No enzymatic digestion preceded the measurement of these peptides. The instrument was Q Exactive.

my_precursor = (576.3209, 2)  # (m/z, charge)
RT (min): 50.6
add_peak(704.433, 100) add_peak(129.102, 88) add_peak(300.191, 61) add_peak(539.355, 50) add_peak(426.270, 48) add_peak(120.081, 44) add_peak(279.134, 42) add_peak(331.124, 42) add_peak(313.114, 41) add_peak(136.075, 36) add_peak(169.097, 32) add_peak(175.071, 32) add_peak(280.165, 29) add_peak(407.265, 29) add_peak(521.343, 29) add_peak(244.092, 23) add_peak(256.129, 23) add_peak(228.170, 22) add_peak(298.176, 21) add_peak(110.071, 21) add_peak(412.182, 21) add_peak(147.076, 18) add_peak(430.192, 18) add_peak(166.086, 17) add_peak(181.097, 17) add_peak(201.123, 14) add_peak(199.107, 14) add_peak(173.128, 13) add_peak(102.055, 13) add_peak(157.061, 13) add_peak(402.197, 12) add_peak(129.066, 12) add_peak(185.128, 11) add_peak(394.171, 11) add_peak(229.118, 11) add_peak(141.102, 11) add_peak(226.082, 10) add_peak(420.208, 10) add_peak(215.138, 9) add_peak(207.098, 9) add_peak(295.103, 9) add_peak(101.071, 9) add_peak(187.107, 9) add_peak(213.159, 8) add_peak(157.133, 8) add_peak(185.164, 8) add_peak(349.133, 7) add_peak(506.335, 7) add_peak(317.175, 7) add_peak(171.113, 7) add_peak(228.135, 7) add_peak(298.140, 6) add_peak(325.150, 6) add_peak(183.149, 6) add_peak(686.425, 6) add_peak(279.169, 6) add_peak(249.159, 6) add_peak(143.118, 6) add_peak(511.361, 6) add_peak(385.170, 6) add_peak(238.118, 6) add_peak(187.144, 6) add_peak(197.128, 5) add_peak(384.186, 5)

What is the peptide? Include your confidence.
SSSSVPTVKLF
P(correct): 0.99

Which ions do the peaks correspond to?
y6 = 704.433, internal-PTVKL = 539.355, internal-PTVK = 426.270, imm(F) = 120.081, b4-H2O = 331.124, b2 = 175.071, internal-VPT-H2O = 280.165, y3 = 407.265, b3-H2O = 244.092, internal-VPT = 298.176, a2 = 147.076, b5-H2O = 430.192, y1 = 166.086, b2-H2O = 157.061, b4 = 349.133, y4 = 506.335, y6-H2O = 686.425, y2 = 279.169

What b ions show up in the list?
b2 and b4.